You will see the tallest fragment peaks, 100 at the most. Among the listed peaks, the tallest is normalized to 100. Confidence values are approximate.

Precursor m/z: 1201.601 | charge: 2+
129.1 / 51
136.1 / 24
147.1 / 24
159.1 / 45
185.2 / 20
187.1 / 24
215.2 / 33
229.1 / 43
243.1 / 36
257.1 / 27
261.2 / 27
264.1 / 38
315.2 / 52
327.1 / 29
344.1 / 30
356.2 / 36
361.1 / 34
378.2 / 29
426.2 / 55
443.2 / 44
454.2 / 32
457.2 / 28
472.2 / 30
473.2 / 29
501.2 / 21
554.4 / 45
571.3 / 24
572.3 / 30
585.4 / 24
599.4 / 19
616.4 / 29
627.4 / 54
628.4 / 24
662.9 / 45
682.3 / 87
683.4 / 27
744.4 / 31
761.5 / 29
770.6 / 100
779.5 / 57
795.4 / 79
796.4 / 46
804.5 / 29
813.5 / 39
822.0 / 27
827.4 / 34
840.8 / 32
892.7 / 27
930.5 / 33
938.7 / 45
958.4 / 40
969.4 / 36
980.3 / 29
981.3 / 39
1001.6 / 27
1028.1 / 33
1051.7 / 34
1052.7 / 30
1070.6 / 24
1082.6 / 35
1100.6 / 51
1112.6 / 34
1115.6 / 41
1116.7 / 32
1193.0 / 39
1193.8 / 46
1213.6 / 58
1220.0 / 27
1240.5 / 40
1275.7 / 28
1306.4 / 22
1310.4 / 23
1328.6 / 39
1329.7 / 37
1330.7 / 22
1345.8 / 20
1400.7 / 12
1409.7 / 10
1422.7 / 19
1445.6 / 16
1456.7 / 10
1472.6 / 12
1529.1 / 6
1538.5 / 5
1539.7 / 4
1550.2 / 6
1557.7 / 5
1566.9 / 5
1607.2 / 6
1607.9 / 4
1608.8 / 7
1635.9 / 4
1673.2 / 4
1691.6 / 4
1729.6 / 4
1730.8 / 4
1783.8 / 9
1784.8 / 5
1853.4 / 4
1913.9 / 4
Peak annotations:
147.1 y1+
261.2 y2+
616.4 y5+
744.4 y6+
930.5 y7+
1001.6 y8+
1115.6 y9+
1329.7 y11+
1607.9 y13+
804.5 y13++
426.2 b3+
554.4 b4+
682.3 b5+
795.4 b6+
958.4 b7+
1472.6 b12+
129.1 y1-H2O+
243.1 y2-H2O+
356.2 y3-H2O+
599.4 y5-NH3+
1193.0 parent-H2O++
136.1 Imm-Y
159.1 Imm-W
683.4 b5+ isotope
796.4 b6+ isotope
1116.7 y9+ isotope
1330.7 y11+ isotope
Assignment: [Gln->pyro-Glu]-QQWQQLYDTLNAWKQNLNK
Est. probability: 0.99
PTMs: cyclisation to pyroglutamate on the N-terminus
Elemental formula: C109H160N30O32
Theoretical neutral mass: 2401.1815 Da
Backbone bonds with an ion: 13 of 18
Taxon: Mus musculus
Order taken from the database: Q1-W3, T9-L10, Q15-L17

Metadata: Sample source (organism): Mus musculus. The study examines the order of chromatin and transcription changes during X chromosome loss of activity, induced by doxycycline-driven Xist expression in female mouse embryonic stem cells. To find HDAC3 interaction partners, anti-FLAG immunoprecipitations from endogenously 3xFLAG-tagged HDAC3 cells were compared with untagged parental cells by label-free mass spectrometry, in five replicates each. Experimental condition: strain: TX1072 female embryonic stem cell line or derived clone; material: embryonic stem cell nuclear extract; extract: anti-FLAG immunoprecipitation, on-bead digest. The protease here was trypsin. Mass spectrometer: Orbitrap Fusion. Fragmentation method: HCD. Low-resolution MS/MS; allow 0.5 m/z on fragment masses.